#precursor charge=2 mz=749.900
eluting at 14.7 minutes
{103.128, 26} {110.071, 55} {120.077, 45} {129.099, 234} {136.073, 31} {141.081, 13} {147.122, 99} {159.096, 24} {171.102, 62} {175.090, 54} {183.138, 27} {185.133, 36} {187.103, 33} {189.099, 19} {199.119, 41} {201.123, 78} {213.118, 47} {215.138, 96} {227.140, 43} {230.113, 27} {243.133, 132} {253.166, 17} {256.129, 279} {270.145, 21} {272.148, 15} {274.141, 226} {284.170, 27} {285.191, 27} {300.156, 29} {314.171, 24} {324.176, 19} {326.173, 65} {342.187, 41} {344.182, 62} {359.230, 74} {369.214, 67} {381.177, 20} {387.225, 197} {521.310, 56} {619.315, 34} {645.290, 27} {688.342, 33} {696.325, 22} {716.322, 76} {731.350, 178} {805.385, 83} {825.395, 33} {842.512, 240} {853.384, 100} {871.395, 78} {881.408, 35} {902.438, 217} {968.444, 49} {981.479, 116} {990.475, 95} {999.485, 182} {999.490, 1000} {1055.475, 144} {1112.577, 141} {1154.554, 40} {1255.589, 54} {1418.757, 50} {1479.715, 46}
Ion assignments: Imm-H at 110.071; b3-H2O at 256.129; b3 at 274.141; y2 at 284.170; a4 at 359.230; b4-H2O at 369.214; internal-PPGE at 381.177; b4 at 387.225; y5 at 619.315; internal-PPGETY at 645.290; y7 at 805.385; y8 at 902.438; y9-H2O at 981.479; y9 at 999.490; y10 at 1112.577
Call: SSVILPPGETYAHK [99%]
Modified residues: none | Formula: C68H107N17O21 | Explained intensity: 46% | Bond coverage: 7 of 13 | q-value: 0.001 | Precursor neutral mass: 1497.785 Da | Residues the ladder does not order: S1-V3, G8-E9, T10-A12, H13-K14

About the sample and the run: The digesting enzyme was trypsin.